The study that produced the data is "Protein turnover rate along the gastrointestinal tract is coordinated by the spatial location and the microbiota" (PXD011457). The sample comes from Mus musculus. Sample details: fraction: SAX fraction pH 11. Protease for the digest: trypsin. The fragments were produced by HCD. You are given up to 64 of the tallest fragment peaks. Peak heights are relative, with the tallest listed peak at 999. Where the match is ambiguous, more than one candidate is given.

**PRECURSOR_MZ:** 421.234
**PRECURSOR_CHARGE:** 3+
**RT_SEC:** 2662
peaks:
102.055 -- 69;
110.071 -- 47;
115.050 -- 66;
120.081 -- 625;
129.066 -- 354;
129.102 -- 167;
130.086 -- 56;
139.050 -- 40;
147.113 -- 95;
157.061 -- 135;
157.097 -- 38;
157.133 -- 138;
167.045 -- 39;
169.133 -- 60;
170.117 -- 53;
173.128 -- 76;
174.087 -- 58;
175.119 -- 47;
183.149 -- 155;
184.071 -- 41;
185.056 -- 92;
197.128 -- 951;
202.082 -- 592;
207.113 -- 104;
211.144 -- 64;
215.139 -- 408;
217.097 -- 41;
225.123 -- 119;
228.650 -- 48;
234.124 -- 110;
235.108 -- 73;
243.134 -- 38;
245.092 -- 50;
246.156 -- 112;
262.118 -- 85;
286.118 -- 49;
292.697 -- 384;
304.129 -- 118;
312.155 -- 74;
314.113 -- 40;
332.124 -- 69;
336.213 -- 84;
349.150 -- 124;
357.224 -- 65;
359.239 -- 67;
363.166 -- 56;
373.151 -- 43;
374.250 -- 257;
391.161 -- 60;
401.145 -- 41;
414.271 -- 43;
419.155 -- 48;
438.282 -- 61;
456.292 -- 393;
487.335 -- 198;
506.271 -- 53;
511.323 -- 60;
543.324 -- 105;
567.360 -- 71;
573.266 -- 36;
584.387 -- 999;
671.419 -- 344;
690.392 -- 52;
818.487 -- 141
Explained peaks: 147.113: y1, 374.250: y3, 487.335: y4, 584.387: y5, 292.697: y5++, 671.419: y6, 336.213: y6++, 818.487: y7, 243.134: b2, 129.102: y1-H2O, 130.086: y1-NH3, 357.224: y3-NH3, 567.360: y5-NH3, 225.123: b2-H2O, 312.155: b3-H2O, 573.266: b5-H2O, 102.055: a1, 215.139: a2, 174.087: SN-CO internal, 183.149: PI-CO internal, 184.071: SN-H2O internal, 202.082: SN internal, 207.113: FS-CO internal, 211.144: PI internal, 217.097: FS-H2O internal, 234.124: NF-CO internal, 235.108: FS internal, 262.118: NF internal, 349.150: SNF internal, 438.282: PIAR internal, 120.081: imm. F
Best match: EISNFSPIARK
Match probability: 0.99
Elemental formula: C56H92N16O17
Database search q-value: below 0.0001
Protein's organism: Mus musculus
Order taken from the database: E1-I2, S3-N4, A9-R10